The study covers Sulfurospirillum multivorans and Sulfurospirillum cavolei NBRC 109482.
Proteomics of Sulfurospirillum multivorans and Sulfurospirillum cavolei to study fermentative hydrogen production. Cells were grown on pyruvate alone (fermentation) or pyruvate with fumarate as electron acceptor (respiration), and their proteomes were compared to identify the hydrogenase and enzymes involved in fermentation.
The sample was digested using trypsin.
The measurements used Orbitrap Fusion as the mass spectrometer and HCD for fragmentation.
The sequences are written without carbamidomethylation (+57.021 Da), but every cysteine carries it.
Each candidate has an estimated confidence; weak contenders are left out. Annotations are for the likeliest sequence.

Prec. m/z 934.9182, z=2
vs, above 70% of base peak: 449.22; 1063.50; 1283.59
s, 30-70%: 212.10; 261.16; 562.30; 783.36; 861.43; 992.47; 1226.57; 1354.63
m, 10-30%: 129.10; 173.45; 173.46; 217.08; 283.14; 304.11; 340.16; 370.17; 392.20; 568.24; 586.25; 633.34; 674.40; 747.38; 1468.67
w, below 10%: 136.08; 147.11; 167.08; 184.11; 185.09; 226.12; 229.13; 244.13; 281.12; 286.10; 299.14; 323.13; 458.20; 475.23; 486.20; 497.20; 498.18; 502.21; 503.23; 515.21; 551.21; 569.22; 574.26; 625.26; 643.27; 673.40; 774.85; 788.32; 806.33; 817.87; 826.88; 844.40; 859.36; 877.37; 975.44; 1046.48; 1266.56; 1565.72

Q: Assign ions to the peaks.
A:
* 147.11 = y(1)
* 261.16 = y(2)
* 392.20 = y(3)
* 449.22 = y(4)
* 562.30 = y(5)
* 633.34 = y(6)
* 747.38 = y(7)
* 861.43 = y(8)
* 992.47 = y(9)
* 1063.50 = y(10)
* 1226.57 = y(11)
* 1283.59 = y(12)
* 1354.63 = y(13)
* 1468.67 = y(14)
* 1565.72 = y(15)
* 783.36 = y(15)++
* 826.88 = y(16)++
* 217.08 = b(2)
* 304.11 = b(3)
* 515.21 = b(5)
* 586.25 = b(6)
* 643.27 = b(7)
* 806.33 = b(8)
* 877.37 = b(9)
* 129.10 = y(1)-H2O
* 244.13 = y(2)-NH3
* 844.40 = y(8)-NH3
* 975.44 = y(9)-NH3
* 1046.48 = y(10)-NH3
* 1266.56 = y(12)-NH3
* 774.85 = y(15)-NH3++
* 817.87 = y(16)-H2O++
* 286.10 = b(3)-H2O
* 497.20 = b(5)-H2O
* 498.18 = b(5)-NH3
* 568.24 = b(6)-H2O
* 569.22 = b(6)-NH3
* 625.26 = b(7)-H2O
* 788.32 = b(8)-H2O
* 859.36 = b(9)-H2O
* 167.08 = internal SP-H2O
* 184.11 = internal PN-CO
* 185.09 = internal SP
* 212.10 = internal PN
* 281.12 = internal SPN-H2O
* 283.14 = internal PNA
* 299.14 = internal SPN
* 340.16 = internal PNAG
* 370.17 = internal SPNA
* 503.23 = internal PNAGY
* 574.26 = internal PNAGYA
* 136.08 = imm Y

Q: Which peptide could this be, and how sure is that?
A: TDSPNAGYAMNNAIGMNK (almost certain, 99%)

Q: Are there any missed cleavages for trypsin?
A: It has none.

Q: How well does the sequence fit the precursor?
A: Calc. m/z 934.9169, error +1.4 ppm.

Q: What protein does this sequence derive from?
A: NADH-ubiquinone oxidoreductase chain G (SMUL_0201, A0AA86DX19, Sulfurospirillum multivorans), residues 389 to 406.